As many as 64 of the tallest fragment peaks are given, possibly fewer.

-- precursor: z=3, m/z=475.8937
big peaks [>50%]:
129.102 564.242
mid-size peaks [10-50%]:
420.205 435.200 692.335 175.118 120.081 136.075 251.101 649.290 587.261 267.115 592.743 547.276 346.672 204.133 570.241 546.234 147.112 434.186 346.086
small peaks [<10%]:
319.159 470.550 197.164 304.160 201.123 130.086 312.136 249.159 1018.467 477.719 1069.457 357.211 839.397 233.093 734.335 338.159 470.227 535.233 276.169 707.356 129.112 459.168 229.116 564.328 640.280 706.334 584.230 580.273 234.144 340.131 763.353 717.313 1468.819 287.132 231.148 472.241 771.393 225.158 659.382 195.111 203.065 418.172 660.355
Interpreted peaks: 175.118 (y(1)), 304.160 (y(2)), 435.200 (y(3)), 564.242 (y(4)), 692.335 (y(5)), 346.672 (y(5)^2+), 839.397 (y(6)), 420.205 (y(6)^2+), 477.719 (y(7)^2+), 1069.457 (y(8)), 535.233 (y(8)^2+), 592.743 (y(9)^2+), 649.290 (y(10)^2+), 357.211 (b(3)), 472.241 (b(4)), 587.261 (b(5)), 734.335 (b(6)), 287.132 (y(2)-NH3), 418.172 (y(3)-NH3), 546.234 (y(4)-H2O), 338.159 (y(5)-NH3^2+), 584.230 (y(9)-NH3^2+), 640.280 (y(10)-H2O^2+), 225.158 (b(2)-NH3), 570.241 (b(5)-NH3), 717.313 (b(6)-NH3), 706.334 (a(6)), 201.123 (int. LD-CO), 229.116 (int. LD), 276.169 (int. FK), 346.086 (int. DDD), 459.168 (int. LDDD), 120.081 (F immonium), 129.112 (R immonium)
Proposed sequence: KLDDDFKEMER
Chance of being right: 0.99
Calculated mass: 1424.6606 Da | Error: -0.9 ppm | Cleavages seen: 10 of 10 | Source protein: Endophilin-A1 (SH3GL2, Q99962) | Residues: 28-38 | Measured neutral mass: 1424.659 Da | Order not shown by the fragments: none

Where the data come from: The sample material stems from Homo sapiens. Fragmentation was carried out by HCD.